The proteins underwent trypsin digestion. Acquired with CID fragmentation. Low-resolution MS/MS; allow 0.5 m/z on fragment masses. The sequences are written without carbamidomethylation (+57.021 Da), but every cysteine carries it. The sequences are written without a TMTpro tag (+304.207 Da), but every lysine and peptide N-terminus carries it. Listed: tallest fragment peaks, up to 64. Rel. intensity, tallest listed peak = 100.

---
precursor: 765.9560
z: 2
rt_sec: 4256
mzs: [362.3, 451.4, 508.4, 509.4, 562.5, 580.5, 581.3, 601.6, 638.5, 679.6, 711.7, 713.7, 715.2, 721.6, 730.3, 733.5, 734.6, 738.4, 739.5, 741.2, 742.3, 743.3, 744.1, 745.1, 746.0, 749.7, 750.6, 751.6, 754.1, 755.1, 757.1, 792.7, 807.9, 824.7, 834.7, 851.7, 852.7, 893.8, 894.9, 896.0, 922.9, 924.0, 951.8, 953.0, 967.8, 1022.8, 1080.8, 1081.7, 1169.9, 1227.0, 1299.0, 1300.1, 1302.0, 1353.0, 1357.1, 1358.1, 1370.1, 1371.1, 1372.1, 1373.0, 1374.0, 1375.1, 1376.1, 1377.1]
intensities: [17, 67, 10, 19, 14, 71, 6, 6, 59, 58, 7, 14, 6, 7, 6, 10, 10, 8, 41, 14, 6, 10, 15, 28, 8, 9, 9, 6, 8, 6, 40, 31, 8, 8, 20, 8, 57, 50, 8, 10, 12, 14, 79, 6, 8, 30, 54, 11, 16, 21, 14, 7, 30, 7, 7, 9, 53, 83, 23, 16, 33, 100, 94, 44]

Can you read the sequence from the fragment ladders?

The precursor is at m/z 765.9560, its charge is 2+, and its neutral mass is 1529.897 Da.

With water plus a proton (19.018) as the starting point, the y ladder from the C-terminus reads:
y1 451.4: +432.4 = K(+304.21)
y2 580.5: +129.1 = E
y3 679.6: +99.1 = V
y4 792.7: +113.1 = L/I
y5 893.8: +101.1 = T
y6 1022.8: +129.0 = E
y7 1169.9: +147.1 = F
Difference between MH+ and the last y ion: 361.0 = G with the terminal +304.21

The b series goes from the N-terminus, and its starting value is a proton (1.007):
b1 362.3: +361.3 = G with the terminal +304.21
b2 509.4: +147.1 = F
b3 638.5: +129.1 = E
b4 739.5: +101.0 = T
b5 852.7: +113.2 = L/I
b6 951.8: +99.1 = V
b7 1080.8: +129.0 = E
(MH+ - H2O) less the final b ion: 432.1 = K(+304.21)

Match: GFETLVEK, calculated mass 1529.895 Da. The masses do not tell L from I, so that choice is not read from the ladders.

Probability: 0.99
Annotation: 451.4 (y1) | 580.5 (y2) | 679.6 (y3) | 792.7 (y4) | 893.8 (y5) | 1022.8 (y6) | 1169.9 (y7) | 362.3 (b1) | 509.4 (b2) | 638.5 (b3) | 739.5 (b4) | 852.7 (b5) | 951.8 (b6) | 1080.8 (b7) | 562.5 (y2-H2O) | 721.6 (b4-H2O) | 834.7 (b5-H2O) | 711.7 (a4) | 757.1 (precursor-H2O^2+) | 894.9 (y5 iso1) | 1081.7 (b7 iso1)